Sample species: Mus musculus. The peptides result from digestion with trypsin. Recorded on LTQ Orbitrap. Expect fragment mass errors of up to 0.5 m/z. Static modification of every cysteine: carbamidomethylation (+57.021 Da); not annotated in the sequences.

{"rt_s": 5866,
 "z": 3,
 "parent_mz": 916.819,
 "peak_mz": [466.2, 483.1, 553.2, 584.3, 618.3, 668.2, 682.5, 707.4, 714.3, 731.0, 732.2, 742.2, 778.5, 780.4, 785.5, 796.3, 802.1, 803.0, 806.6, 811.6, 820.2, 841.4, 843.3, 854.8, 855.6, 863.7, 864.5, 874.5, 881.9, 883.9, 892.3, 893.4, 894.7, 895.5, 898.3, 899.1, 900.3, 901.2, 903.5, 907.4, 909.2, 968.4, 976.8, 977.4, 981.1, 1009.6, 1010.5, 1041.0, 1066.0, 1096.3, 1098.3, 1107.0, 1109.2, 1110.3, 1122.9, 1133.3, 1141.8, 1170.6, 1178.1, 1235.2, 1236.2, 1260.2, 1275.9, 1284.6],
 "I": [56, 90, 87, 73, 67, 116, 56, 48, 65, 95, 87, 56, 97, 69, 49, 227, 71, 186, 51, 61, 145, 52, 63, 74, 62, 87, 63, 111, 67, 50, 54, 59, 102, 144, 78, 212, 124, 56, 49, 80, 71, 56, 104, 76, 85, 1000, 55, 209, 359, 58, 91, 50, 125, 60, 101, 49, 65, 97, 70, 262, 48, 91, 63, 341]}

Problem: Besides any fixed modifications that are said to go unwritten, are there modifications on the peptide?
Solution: Yes, the peptide bears a heavy SILAC label on R1 and a heavy SILAC label on R24.

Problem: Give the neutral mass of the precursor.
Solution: By the relation M = (m/z − 1.00728) × 3, M is 2747.435 Da.

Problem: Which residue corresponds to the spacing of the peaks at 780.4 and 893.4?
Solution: Measured gap 113.0 versus residue mass 113.1: a match to leucine or isoleucine (L/I).

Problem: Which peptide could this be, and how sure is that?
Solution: R[Label:13C(6)]NDFQLIGIQDGYLSLLQDSGEVR[Label:13C(6)]
How sure: 0.99

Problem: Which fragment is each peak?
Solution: [(466.2, "y4"), (553.2, "y5"), (668.2, "y6"), (796.3, "y7"), (1109.2, "y10"), (843.3, "y15(2+)"), (780.4, "b6"), (893.4, "b7"), (682.5, "b12(2+)"), (820.2, "b14(2+)"), (863.7, "b15(2+)"), (1041.0, "b18(2+)"), (1098.3, "b19(2+)"), (1235.2, "b22(2+)"), (1284.6, "b23(2+)"), (892.3, "y8-17"), (1110.3, "y10 isotope")]

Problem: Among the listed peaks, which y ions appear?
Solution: y4, y5, y6, y7, y10 and y15.

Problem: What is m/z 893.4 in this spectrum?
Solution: m/z 893.4 is due to b7, that is, the first 7 residues (RNDFQLI), charge 1+.

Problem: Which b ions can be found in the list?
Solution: b6, b7, b12, b14, b15, b18, b19, b22 and b23.

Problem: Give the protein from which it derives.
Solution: Eukaryotic translation initiation factor 5A-1 (Eif5a, P63242), residues 86 to 109.